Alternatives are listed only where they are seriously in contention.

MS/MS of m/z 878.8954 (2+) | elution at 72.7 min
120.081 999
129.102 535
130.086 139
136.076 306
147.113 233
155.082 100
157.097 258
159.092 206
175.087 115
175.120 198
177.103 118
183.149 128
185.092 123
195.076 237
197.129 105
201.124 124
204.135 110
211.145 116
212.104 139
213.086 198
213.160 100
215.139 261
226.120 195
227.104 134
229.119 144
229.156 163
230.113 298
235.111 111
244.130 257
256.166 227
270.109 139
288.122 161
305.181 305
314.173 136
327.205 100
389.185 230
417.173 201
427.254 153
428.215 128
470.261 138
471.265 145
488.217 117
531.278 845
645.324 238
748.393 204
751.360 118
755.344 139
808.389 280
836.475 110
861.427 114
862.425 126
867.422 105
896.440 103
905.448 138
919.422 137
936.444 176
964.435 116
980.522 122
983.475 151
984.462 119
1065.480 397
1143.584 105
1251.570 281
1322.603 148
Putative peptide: ETGFAWEQYNPETGK
Estimated probability: 99%
Matched intensity: 52%
Cleavages seen: 11 of 14
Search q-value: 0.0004
Stretches of unproven order: E1-G3, P11-E12
Labelled peaks:
120.081 999 imm(F)
129.102 535 y(1)-H2O
130.086 139 y(1)-NH3
136.076 306 imm(Y)
147.113 233 y(1)
155.082 100 ?
157.097 258 ?
159.092 206 imm(W)
175.087 115 ?
175.120 198 ?
177.103 118 ?
183.149 128 ?
185.092 123 ?
195.076 237 ?
197.129 105 ?
201.124 124 ?
204.135 110 y(2)
211.145 116 ?
212.104 139 int. NP
213.086 198 b(2)-H2O
213.160 100 ?
215.139 261 ?
226.120 195 ?
227.104 134 int. PE
229.119 144 ?
229.156 163 ?
230.113 298 ?
235.111 111 ?
244.130 257 ?
256.166 227 ?
270.109 139 b(3)-H2O
288.122 161 b(3)
305.181 305 y(3)
314.173 136 ?
327.205 100 ?
389.185 230 ?
417.173 201 b(4)-H2O
427.254 153 ?
428.215 128 ?
470.261 138 ?
471.265 145 ?
488.217 117 b(5)-H2O
531.278 845 y(5)
645.324 238 y(6)
748.393 204 ?
751.360 118 ?
755.344 139 y(13)-NH3 2+
808.389 280 y(7)
836.475 110 ?
861.427 114 ?
862.425 126 ?
867.422 105 ?
896.440 103 ?
905.448 138 ?
919.422 137 y(8)-NH3
936.444 176 y(8)
964.435 116 ?
980.522 122 ?
983.475 151 ?
984.462 119 ?
1065.480 397 y(9)
1143.584 105 ?
1251.570 281 y(10)
1322.603 148 y(11)

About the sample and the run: Source organism: Sporothrix sp. Peptides were produced with trypsin as the protease. For these measurements the instrument was Orbitrap Exploris 480 and fragmentation was done by HCD.